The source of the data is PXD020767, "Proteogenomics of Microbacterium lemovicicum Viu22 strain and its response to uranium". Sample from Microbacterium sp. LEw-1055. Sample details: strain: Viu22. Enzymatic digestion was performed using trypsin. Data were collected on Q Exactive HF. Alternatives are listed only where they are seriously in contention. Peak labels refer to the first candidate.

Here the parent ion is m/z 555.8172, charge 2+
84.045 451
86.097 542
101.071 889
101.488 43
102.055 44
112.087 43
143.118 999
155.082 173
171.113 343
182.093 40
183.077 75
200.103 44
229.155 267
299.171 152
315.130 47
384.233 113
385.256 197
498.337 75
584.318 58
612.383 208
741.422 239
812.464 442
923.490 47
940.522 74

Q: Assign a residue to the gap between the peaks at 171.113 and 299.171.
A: Peak-to-peak difference 128.058; matches glutamine (Q), residue mass 128.059.

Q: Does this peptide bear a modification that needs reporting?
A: No, there is none to report.

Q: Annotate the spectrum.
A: [(84.045, "E-H2O immonium"), (86.097, "L/I immonium"), (101.071, "Q immonium"), (102.055, "E immonium"), (112.087, "R-NH3 immonium"), (143.118, "a2"), (171.113, "b2"), (200.103, "int QA"), (229.155, "y2"), (299.171, "b3"), (315.130, "int AEN"), (384.233, "int NIR"), (385.256, "y3"), (498.337, "y4"), (612.383, "y5"), (741.422, "y6"), (812.464, "y7"), (923.490, "y8-NH3"), (940.522, "y8")]

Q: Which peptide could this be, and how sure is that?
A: GLQAENIRPL (99%)

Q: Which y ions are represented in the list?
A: y2, y3, y4, y5, y6, y7 and y8.

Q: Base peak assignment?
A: m/z 143.118 is due to a2, that is, the first 2 residues (GL), charge 1+, minus CO.